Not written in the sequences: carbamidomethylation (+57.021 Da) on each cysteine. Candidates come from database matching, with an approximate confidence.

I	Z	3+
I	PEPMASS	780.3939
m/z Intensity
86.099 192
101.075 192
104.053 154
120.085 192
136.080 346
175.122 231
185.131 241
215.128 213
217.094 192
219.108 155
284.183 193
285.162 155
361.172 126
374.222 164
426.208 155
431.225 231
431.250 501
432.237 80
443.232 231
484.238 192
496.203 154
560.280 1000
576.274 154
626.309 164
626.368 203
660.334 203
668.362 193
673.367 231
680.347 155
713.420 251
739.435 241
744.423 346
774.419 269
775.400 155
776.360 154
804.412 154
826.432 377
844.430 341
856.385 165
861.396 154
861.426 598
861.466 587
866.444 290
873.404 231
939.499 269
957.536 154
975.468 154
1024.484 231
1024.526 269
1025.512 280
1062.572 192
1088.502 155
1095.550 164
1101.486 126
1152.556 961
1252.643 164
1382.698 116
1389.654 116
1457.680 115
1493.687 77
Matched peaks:
ion	m/z
imm L/I	86.099
imm M	104.053
y1	175.122
b2	185.131
y3	374.222
y8^2	431.225
y5	560.280
y12^2	626.309
y6	673.367
b7	739.435
y7	774.419
y8-17	844.430
y8	861.426
b9-18	939.499
y9	1024.526
y10	1095.550
y11	1152.556
y13	1382.698
Potential peptides:
#1 LAIQEALSMMVGAYSTLEGAQR, very strong, 99%
Mods: none
Matched intensity: 40%
Bonds covered: 13 of 21
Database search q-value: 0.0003
Measured neutral mass: 2338.160 Da

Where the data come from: Species: Homo sapiens. Sample details: material: induced pluripotent stem cells; strain: 32R1-P32. Digestion protease: trypsin. The experiment used TripleTOF 5600 as its mass spectrometer.